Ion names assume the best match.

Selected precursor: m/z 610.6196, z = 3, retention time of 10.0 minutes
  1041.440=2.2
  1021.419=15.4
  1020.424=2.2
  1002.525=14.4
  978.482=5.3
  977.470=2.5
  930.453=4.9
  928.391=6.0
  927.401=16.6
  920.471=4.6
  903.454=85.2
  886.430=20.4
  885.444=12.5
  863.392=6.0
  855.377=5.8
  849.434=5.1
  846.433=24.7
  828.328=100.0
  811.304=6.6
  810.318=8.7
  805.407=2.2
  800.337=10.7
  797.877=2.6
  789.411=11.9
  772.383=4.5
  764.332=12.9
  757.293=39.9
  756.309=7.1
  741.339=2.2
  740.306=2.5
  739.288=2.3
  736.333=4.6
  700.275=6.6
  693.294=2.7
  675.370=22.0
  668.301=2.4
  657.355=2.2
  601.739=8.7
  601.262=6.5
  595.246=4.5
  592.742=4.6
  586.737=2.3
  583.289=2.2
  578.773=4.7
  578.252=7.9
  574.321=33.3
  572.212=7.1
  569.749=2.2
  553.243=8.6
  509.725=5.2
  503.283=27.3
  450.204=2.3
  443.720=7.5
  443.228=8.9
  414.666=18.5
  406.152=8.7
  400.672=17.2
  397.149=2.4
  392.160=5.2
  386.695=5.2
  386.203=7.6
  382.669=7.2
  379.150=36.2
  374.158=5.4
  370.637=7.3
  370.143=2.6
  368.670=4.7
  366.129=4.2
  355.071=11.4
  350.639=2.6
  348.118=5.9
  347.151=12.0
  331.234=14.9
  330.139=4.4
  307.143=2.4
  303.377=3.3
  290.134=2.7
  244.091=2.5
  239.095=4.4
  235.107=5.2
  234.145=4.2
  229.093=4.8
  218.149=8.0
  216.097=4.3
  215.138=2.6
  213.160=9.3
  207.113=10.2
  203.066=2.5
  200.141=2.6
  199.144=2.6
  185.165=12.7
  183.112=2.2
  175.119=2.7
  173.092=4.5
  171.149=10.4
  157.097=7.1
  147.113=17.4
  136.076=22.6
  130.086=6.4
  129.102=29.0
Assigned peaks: 147.113 y_1; 218.149 y_2; 331.234 y_3; 503.283 y_5; 574.321 y_6; 675.370 y_7; 789.411 y_8; 846.433 y_9; 903.454 y_10; 1002.525 y_11; 229.093 b_4^2; 572.212 b_5; 700.275 b_6; 350.639 b_6^2; 757.293 b_7; 379.150 b_7^2; 828.328 b_8; 414.666 b_8^2; 927.401 b_9; 1041.440 b_11; 578.252 b_12^2; 129.102 y_1-H2O; 130.086 y_1-NH3; 200.141 y_2-H2O; 657.355 y_7-H2O; 772.383 y_8-NH3; 386.203 y_8-H2O^2; 386.695 y_8-NH3^2; 885.444 y_10-H2O; 886.430 y_10-NH3; 443.228 y_10-H2O^2; 443.720 y_10-NH3^2; 797.877 y_17-NH3^2; 693.294 b_7-CH4SO; 739.288 b_7-H2O; 370.143 b_7-H2O^2; 370.637 b_7-NH3^2; 764.332 b_8-CH4SO; 810.318 b_8-H2O; 811.304 b_8-NH3; 406.152 b_8-NH3^2; 800.337 a_8; 157.097 internal VG; 173.092 internal AT; 216.097 internal NT; 244.091 internal DQ; 330.139 internal GGNT
ID: M(ox)ATHDQGAVGGNTAGDLAK (prob. 99%)
PTMs: oxidation on M1; Calculated mass: 1828.8374 Da; Mass error: -0.2 ppm; Intensity explained: 69%; Bonds covered: 14 of 18; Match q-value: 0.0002; Observed mass: 1828.837 Da; Residues the ladder does not order: M1-H4, G15-D16

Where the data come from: Proteolysis: trypsin. The peptide ions were fragmented by HCD.